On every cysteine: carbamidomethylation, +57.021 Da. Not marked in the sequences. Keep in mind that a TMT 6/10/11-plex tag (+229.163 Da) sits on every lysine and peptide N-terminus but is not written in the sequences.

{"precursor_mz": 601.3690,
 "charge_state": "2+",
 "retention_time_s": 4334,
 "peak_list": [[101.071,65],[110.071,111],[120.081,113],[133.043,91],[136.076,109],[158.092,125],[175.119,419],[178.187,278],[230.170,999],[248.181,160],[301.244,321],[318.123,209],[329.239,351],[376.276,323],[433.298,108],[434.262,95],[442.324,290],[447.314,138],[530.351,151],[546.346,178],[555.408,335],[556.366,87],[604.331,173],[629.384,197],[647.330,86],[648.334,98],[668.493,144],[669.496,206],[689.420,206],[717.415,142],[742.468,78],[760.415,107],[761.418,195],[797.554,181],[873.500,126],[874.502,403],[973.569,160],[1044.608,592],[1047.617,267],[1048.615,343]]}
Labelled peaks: [(230.170, "cleaved tag"), (175.119, "y1"), (329.239, "b1"), (555.408, "b3"), (301.244, "a1"), (442.324, "b2"), (318.123, "y2-17"), (668.493, "b4"), (873.500, "y7"), (158.092, "y1-17"), (760.415, "y6"), (133.043, "immonium C(cam)"), (647.330, "y5"), (101.071, "immonium Q")]
Rank 1: VIIIQACR
Posterior probability: 99%
Molecular formula: C50[13C]4H97N14[15N]O13S | Calculated monoisotopic mass: 1200.7216 Da | Error: +1.6 ppm | From protein: Caspase-1 (CASP1, P29466) | Precursor neutral mass: 1200.723 Da | Order not fixed by the main ion series: Q5-C7

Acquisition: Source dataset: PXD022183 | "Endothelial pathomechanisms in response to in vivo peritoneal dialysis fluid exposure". Sample from Homo sapiens. Protein cleavage by trypsin. The instrument was Q Exactive, and the fragmentation method was HCD.